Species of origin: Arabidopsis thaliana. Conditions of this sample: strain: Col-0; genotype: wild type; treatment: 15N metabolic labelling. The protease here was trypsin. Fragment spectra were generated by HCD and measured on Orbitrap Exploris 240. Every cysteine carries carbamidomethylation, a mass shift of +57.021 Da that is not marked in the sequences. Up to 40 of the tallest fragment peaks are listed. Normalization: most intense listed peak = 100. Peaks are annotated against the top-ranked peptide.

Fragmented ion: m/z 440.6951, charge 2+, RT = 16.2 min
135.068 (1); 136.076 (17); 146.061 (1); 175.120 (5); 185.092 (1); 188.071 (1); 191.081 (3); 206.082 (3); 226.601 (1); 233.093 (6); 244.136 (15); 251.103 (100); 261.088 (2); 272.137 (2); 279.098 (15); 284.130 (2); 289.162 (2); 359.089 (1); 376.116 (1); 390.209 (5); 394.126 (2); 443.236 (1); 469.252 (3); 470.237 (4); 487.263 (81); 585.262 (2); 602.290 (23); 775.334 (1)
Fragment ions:
m/z 175.120: y1 +R
m/z 289.162: y2 +N
m/z 390.209: y3 +T
m/z 487.263: y4 +P
m/z 244.136: y4++
m/z 602.290: y5 +D
m/z 279.098: b2 +DY
m/z 394.126: b3 +D
m/z 272.137: y2-NH3
m/z 469.252: y4-H2O
m/z 470.237: y4-NH3
m/z 585.262: y5-NH3
m/z 261.088: b2-H2O
m/z 376.116: b3-H2O
m/z 251.103: a2
m/z 136.076: imm. Y
Proposed sequence: DYDPTNR, probability 99%
Molecular formula: C36H53N11O15
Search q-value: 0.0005
Precursor neutral mass: 879.376 Da
Order not shown by the fragments: D1-Y2